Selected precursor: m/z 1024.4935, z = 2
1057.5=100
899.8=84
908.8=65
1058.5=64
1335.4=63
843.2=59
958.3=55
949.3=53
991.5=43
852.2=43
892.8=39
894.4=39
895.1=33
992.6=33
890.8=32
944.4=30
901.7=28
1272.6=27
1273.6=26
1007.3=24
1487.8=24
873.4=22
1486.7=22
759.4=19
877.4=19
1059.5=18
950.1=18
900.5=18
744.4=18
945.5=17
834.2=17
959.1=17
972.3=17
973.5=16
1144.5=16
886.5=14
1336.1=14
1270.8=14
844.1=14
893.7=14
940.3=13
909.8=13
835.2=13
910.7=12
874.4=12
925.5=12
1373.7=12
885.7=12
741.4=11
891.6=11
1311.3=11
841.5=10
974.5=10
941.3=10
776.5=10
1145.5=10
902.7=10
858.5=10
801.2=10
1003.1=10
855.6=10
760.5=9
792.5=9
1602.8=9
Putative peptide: GQSRDAEEAISQTIDTIVD
Estimated probability: 0.99
Modifications: none; Elemental formula: C83H138N24O36; Calculated mass: 2046.9706 Da; Mass error: +0.9 ppm; Bonds covered: 10 of 18; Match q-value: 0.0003; Protein match: Collagen alpha-1(VI) chain (COL6A1, P12109); Taxon: Homo sapiens; Precursor neutral mass: 2046.972 Da; Peptide ends: one end was not made by the enzyme; Stretches of unproven order: G1-E7, D15-T16, I17-V18
Peak labels:
ion	m/z
b10	1057.5
b10 isotope	1058.5
b18 2+	958.3
y9	991.5
b16 2+	852.2
y9 isotope	992.6
b9	944.4
b12	1272.6
b12 isotope	1273.6
y14-NH3	1487.8
b8	873.4
b14	1486.7
b7	744.4
b9 isotope	945.5
b11	1144.5
b8 isotope	874.4
b13	1373.7
y7	776.5
b11 isotope	1145.5
y15-NH3	1602.8

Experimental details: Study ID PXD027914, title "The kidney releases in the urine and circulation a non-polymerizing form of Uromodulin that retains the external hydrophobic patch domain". Origin (species): Homo sapiens. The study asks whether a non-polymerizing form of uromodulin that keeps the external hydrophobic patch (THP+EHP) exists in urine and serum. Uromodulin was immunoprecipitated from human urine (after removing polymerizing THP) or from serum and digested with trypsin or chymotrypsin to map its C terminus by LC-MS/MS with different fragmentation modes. Peptides were produced with chymotrypsin as the protease. The fragments were produced by CID. Expect fragment mass errors of up to 0.5 m/z.